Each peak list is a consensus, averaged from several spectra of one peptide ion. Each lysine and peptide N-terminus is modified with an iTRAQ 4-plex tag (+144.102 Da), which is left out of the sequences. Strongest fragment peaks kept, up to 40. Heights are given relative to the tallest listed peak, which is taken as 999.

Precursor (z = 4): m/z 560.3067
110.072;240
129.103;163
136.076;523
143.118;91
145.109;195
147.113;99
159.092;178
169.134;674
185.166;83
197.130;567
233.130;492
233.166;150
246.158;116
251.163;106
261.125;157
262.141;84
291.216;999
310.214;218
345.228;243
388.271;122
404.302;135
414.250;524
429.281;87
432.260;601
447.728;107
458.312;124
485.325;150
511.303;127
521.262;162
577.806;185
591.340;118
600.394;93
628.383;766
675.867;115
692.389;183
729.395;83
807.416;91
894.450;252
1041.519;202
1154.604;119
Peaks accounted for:
ion	m/z
y_1 +K	291.22
y_3 +YH	591.34
y_4 +T	692.39
y_5 +D	807.42
y_6 +S	894.45
y_6 2+	447.73
y_7 +F	1041.52
y_7 2+	521.26
y_8 +L	1154.60
y_8 2+	577.81
y_10 2+ +PV	675.87
b_1 +T	246.16
b_2 +V	345.23
b_3 +S	432.26
b_5 +PV	628.38
b_3-H2O	414.25
b_4-H2O	511.30
a_5	600.39
int(PV-CO)	169.13
int(PV)	197.13
int(PY-CO)	233.13
int(PY)	261.13
int(PVL)	310.21
Imm-H	110.07
Imm-Y	136.08
tag ion	145.11
Proposed sequence: TVSPVPYPVLFSDTYHK
ID confidence: confident, 99%
Modified residues: only the fixed ones
Chemical formula: C101[13C]6H160N22[15N]2O28
Calculated monoisotopic mass: 2237.1976 Da
Matched intensity: 83%
Stretches of unproven order: P4-V5, P6-Y7, P8-V9, Y15-H16

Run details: The sample was prepared from Plasmodium falciparum. MS2 fragmentation method: HCD.